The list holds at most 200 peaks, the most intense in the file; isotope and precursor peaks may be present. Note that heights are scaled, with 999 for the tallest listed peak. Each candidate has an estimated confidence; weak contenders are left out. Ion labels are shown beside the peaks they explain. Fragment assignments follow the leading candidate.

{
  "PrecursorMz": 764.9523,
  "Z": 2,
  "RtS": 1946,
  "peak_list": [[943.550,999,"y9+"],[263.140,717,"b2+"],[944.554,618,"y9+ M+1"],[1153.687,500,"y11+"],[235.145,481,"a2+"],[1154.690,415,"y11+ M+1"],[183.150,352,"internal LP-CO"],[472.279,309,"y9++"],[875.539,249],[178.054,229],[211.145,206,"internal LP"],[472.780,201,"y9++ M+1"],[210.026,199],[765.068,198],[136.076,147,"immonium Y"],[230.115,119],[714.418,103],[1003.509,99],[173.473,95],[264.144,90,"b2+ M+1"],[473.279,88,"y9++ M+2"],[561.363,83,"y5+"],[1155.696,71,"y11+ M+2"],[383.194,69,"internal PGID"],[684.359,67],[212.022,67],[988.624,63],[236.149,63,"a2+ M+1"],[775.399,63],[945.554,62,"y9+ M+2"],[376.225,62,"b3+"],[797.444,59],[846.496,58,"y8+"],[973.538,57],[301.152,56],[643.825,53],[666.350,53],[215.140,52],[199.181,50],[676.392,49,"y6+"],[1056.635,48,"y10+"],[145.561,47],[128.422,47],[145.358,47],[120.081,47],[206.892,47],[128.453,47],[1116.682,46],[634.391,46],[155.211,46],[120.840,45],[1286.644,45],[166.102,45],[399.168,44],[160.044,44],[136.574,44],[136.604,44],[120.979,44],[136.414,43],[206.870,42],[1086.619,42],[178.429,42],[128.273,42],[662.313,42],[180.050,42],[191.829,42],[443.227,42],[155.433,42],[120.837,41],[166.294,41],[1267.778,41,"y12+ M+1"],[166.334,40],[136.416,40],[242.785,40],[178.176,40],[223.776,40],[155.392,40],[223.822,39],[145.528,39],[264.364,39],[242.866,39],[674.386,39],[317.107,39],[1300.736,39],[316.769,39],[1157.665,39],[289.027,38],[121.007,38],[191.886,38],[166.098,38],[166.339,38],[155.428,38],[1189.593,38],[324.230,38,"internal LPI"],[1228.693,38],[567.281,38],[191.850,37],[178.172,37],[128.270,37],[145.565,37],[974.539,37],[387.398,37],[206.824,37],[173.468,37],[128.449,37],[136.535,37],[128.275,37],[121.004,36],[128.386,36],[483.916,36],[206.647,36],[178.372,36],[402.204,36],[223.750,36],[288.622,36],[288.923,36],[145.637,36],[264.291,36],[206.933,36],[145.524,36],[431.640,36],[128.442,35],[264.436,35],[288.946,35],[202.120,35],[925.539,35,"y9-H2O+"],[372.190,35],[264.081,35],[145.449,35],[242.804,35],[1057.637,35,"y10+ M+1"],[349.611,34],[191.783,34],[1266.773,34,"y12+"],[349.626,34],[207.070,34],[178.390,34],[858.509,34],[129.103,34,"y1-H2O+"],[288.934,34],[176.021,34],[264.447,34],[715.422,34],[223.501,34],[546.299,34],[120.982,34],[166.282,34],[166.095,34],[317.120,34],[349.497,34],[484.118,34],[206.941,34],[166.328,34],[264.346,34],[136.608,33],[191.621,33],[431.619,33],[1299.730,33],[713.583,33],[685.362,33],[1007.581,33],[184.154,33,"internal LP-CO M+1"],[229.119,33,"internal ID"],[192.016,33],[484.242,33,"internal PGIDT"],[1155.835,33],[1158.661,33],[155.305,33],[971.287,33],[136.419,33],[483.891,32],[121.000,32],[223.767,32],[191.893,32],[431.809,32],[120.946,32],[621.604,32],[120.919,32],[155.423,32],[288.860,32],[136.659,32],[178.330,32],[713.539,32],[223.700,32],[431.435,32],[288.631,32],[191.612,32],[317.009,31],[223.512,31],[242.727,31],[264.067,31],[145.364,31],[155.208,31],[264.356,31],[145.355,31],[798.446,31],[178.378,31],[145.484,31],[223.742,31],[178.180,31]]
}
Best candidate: VYLPIPGIDTTVLK
Chance of being right: 99%
Alternative assignments: none
Modifications: none; Share of listed intensity explained: 45%; Bond coverage: 7 of 13; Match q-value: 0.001; Protein: Protein translocase subunit SecY (secY, Q1Q157); Specificity: one end was not made by the enzyme; Order taken from the database: V1-Y2, G7-I8, T10-K14

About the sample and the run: Taxonomy: Candidatus Kuenenia stuttgartensis. The peptides come from proteins digested with trypsin. Measured on Orbitrap Fusion (HCD).